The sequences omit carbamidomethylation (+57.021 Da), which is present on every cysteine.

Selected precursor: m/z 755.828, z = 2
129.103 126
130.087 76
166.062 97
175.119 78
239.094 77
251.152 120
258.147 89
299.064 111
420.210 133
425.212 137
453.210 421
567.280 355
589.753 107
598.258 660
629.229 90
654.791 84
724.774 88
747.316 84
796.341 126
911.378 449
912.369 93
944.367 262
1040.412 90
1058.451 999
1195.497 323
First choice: SDIHFDNDFGSEK [secure, 99%]
Mods: none
Calculated monoisotopic mass: 1509.6372 Da
Share of listed intensity explained: 86%
Bond coverage: 7 of 12
From protein: histidine kinase (ntrY, Q57D22)
Assigned peaks:
420.210,y4
567.280,y5
796.341,y7
911.378,y8
1058.451,y9
1195.497,y10
598.258,y10++
654.791,y11++
453.210,b4
944.367,b8
129.103,y1-H2O
130.087,y1-NH3
258.147,y2-H2O
1040.412,y9-H2O
425.212,a4
747.316,precursor-NH3++
251.152,IH internal

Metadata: Biological source: Brucella abortus. Conditions of this sample: strain: 104-M; material: cells. Digest: trypsin. Note that the instrument was Q Exactive.